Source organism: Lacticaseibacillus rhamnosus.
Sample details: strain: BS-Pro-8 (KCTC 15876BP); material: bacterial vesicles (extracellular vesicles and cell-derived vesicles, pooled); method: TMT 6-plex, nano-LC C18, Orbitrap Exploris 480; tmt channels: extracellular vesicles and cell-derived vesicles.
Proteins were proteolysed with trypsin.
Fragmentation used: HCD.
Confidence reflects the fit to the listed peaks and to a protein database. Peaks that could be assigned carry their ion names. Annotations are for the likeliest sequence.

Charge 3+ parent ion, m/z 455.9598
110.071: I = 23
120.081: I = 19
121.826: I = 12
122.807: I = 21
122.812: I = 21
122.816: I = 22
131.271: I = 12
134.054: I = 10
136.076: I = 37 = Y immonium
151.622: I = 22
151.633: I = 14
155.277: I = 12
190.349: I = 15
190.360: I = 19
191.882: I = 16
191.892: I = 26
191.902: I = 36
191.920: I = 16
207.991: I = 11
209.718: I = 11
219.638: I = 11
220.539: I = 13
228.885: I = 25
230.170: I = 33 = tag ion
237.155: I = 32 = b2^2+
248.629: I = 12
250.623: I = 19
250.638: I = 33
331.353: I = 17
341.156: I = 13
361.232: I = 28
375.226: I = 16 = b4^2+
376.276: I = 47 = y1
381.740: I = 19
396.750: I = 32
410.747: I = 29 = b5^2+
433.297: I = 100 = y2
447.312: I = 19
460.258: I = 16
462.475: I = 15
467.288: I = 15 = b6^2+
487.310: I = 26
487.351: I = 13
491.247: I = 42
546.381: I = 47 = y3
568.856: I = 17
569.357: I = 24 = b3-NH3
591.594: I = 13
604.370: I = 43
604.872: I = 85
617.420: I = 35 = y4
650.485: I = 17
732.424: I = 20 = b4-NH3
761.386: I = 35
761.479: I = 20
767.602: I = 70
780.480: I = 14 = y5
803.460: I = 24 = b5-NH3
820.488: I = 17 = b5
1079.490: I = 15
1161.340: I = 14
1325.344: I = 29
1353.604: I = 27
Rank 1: [+229.1629]-RSIYALGK[+229.1629] (confidence 0.99)
PTMs: a TMT 6/10/11-plex tag on the N-terminus and a TMT 6/10/11-plex tag on K8
Theoretical neutral mass: 1364.8546 Da
Explained intensity: 31%
Cleavages seen: 6 of 7
Precursor neutral mass: 1364.858 Da